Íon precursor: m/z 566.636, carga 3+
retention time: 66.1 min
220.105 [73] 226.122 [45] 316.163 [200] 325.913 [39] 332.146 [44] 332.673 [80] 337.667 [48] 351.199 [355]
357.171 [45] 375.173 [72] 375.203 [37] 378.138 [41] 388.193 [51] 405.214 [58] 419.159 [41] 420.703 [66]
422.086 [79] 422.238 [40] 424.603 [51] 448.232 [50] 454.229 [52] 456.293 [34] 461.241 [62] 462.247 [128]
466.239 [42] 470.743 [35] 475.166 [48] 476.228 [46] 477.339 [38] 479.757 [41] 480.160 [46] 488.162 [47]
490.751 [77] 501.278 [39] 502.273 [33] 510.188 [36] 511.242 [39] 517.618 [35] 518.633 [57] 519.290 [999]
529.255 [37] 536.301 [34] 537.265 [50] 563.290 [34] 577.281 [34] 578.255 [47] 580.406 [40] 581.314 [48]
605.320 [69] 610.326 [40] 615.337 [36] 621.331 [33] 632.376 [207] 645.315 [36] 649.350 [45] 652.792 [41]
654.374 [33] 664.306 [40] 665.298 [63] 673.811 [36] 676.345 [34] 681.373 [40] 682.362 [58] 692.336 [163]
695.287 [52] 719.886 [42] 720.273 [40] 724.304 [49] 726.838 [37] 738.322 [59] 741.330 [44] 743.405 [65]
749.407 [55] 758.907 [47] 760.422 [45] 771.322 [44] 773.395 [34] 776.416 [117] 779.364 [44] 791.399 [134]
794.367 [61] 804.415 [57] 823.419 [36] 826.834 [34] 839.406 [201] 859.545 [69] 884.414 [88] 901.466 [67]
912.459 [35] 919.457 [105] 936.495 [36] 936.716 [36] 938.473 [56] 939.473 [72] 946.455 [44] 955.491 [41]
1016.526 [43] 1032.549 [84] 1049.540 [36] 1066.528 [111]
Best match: FPQVHTEVQIPAFGK [99%]
Modifications: none
Elemental formula: C80H120N20O21
Monoisotopic mass: 1696.8937 Da
Share of listed intensity explained: 44%
Backbone bonds with an ion: 8 of 14
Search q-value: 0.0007
Measured neutral mass: 1696.886 Da
Annotated peaks:
519.290	y5
351.199	y3
632.376	y6
839.406	b7
316.163	PAF internal
692.336	PQVHTE internal
462.247	PQVH internal
776.416	b14^2
1066.528	b9
605.320	y11-17^2
743.405	y7-17
405.214	y4-17
938.473	b8
581.314	b10-18^2
760.422	y7
466.239	QVHT internal
422.238	y4
517.618	y14^3
536.301	y10-18^2
563.290	PQVHT internal
502.273	y5-17

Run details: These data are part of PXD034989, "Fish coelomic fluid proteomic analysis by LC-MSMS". The peptides come from proteins digested with trypsin. Mass spectrometer used: timsTOF Pro.